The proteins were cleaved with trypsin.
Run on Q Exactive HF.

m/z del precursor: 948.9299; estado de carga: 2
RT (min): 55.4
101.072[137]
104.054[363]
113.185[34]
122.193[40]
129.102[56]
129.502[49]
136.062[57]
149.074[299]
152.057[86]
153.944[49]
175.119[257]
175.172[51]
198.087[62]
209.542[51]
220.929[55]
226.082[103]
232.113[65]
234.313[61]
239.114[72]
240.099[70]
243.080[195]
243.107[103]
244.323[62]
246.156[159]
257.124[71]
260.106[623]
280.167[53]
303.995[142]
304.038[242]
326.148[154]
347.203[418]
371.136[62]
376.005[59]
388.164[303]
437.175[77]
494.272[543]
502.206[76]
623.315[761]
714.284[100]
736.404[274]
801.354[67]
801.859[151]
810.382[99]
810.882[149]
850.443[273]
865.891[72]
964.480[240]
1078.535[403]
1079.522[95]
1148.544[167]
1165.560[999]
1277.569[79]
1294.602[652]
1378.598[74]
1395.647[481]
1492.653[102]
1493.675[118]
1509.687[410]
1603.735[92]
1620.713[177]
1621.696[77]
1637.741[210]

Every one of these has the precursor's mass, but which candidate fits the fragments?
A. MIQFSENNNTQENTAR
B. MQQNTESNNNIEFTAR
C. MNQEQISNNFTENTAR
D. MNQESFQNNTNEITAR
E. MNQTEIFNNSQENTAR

B
b and y ions matched: 3 for A, 17 for B, 3 for C, 3 for D and 3 for E.

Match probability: 0.99
Peak assignments: y1 (175.119); y2 (246.156); y3 (347.203); y4 (494.272); y5 (623.315); y6 (736.404); y7 (850.443); y8 (964.480); y9 (1078.535); y10 (1165.560); y11 (1294.602); y12 (1395.647); y13 (1509.687); y14 (1637.741); b2 (260.106); b3 (388.164); b4 (502.206); y10-NH3 (1148.544); y11-NH3 (1277.569); y13-NH3 (1492.653); y14-NH3 (1620.713); y14-H2O^2 (810.382); b2-NH3 (243.080); b3-NH3 (371.136); b6-H2O (714.284); a2 (232.113); int. QN (243.107); int. QQ (257.124); Q immonium (101.072); M immonium (104.054); y14-H2O^2 13C (810.882)